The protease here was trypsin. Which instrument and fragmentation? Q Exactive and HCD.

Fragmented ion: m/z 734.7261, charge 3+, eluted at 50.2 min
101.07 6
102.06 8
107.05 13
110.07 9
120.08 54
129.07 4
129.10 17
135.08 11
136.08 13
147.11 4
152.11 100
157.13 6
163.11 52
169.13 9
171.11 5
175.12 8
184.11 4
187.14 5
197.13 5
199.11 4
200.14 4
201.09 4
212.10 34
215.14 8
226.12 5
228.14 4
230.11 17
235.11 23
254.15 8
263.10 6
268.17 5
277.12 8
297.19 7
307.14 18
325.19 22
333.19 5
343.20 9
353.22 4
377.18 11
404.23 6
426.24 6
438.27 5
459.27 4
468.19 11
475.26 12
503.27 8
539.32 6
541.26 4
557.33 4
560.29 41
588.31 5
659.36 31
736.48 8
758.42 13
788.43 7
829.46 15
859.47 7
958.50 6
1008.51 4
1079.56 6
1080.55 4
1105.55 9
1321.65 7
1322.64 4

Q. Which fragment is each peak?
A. y1 +K at 147.11, y2 +C[Carbamidomethyl] at 307.14, y3 +K[Crotonyl] at 503.27, y4 +G at 560.29, y5 +V at 659.36, y6 +V at 758.42, y7 +A at 829.46, y8 +E at 958.50, y11 +SEF at 1321.65, b2 +GA at 129.07, b3 +T at 230.11, b4 +L at 343.20, b6 +LT at 557.33, y1-H2O at 129.10, b3-H2O at 212.10, b4-H2O at 325.19, b5-H2O at 438.27, b6-H2O at 539.32, a2 at 101.07, int(AV) at 171.11, int(TL-CO) at 187.14, int(TL-H2O) at 197.13, int(TP) at 199.11, int(NL-CO) at 200.14, int(EA) at 201.09, int(TL) at 215.14, int(NL) at 228.14, int(GK[Crotonyl]) at 254.15, int(EF) at 277.12, int(VGK[Crotonyl]) at 353.22, int(LTPN) at 426.24, int(PNLSE) at 541.26, Imm-E at 102.06, Imm-F at 120.08

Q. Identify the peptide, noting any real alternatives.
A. GATLLTPNLSEFEAVVGK[Crotonyl]C[Carbamidomethyl]K - very likely, 90%

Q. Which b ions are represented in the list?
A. b2, b3, b4 and b6.

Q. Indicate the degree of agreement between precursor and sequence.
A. Against the calculated m/z of 734.7207, the error is +7.4 ppm.

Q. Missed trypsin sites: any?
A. Count: 0.

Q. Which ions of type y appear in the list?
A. y1, y2, y3, y4, y5, y6, y7, y8 and y11.